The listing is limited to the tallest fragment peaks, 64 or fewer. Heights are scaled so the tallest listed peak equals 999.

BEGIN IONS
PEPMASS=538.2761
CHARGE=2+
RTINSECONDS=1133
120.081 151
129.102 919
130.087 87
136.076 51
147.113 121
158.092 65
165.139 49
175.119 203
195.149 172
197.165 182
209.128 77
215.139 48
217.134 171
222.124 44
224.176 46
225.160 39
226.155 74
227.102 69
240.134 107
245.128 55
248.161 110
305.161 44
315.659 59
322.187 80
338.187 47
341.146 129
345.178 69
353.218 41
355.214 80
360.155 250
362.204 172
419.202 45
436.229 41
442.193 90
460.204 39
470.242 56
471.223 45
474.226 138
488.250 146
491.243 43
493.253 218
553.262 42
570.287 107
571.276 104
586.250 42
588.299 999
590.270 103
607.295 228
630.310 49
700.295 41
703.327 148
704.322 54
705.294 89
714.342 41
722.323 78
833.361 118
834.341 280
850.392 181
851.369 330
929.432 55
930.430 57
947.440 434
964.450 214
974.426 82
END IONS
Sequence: KPFDPENTK (confident)
Mass error: +2.9 ppm
Matched intensity: 63%
Bond coverage: 8 of 8
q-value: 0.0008
From protein: Alpha-1-antitrypsin 1-5 (Serpina1e, Q00898)
Protein positions: 214-222
Protein's organism: Mus musculus
Measured neutral mass: 1074.538 Da
Fragment assignments:
  120.081 F immonium
  129.102 y1-H2O
  130.087 y1-NH3
  147.113 y1
  209.128 b2-NH3
  217.134 int PF-CO
  226.155 b2
  227.102 int PE
  245.128 int PF
  248.161 y2
  341.146 int PEN
  345.178 y3-NH3
  355.214 b3-H2O
  360.155 int PFD
  362.204 y3
  442.193 int PENT
  470.242 b4-H2O
  471.223 b4-NH3
  474.226 y8++
  488.250 b4
  491.243 y4
  570.287 y5-H2O
  571.276 y5-NH3
  586.250 int PFDPE
  588.299 y5
  700.295 int PFDPEN
  703.327 y6
  714.342 b6
  833.361 y7-NH3
  850.392 y7
  929.432 b8
  930.430 y8-NH3
  947.440 y8

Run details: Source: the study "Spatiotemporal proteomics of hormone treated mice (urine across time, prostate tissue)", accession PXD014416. Taxon: Mus musculus. Experimental condition: material: urine; treatment: untreated (before hormone pellet); time: 0 weeks. Proteins were proteolysed with trypsin. Fragment spectra were generated by HCD and measured on Q Exactive.